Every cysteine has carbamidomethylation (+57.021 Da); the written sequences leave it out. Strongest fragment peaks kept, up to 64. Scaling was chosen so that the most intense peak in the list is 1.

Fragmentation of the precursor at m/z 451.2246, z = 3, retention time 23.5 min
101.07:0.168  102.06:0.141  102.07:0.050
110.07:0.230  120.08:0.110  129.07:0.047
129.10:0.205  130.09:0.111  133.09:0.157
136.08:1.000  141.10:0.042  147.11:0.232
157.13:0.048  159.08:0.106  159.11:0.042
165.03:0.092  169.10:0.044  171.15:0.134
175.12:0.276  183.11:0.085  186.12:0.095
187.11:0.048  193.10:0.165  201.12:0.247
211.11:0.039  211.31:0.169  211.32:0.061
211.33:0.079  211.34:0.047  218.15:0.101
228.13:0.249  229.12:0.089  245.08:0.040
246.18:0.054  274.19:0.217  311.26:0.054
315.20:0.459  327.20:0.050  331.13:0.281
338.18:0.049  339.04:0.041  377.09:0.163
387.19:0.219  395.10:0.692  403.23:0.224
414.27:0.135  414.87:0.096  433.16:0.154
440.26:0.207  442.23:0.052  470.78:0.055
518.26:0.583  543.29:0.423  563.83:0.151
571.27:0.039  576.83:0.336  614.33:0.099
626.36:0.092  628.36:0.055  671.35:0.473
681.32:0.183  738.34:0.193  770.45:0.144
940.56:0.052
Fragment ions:
  136.08 imm(Y)
  518.26 y4
  671.35 b7
  543.29 b5
  175.12 y1
  403.23 y3
  274.19 y2
  738.34 y6
  681.32 y5
  102.06 imm(E)
  614.33 b6
Best hit: GRLTDAGYDEVR
Conf.: almost certain, 99%
Runners-up: none in contention
Elemental formula: C56H90N18O21
Error: -0.6 ppm
Explained intensity: 35%
Bonds covered: 7 of 11
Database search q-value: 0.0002
From protein: Threonine--tRNA ligase (thrS, Q0KBZ3)
Location: 282-293
Order taken from the database: G1-D5

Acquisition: organism=Cupriavidus necator H16. Sample conditions: strain: H16 (DSM 428); genome: GCA_000009285.2; material: whole cells; setting: chemostat steady state; medium: minimal medium, ammonium limitation (fructose carbon source); dilution rate: 0.20 per hour. The proteins were cleaved with trypsin. The peptide ions were fragmented by HCD; the mass spectrometer was Q Exactive HF.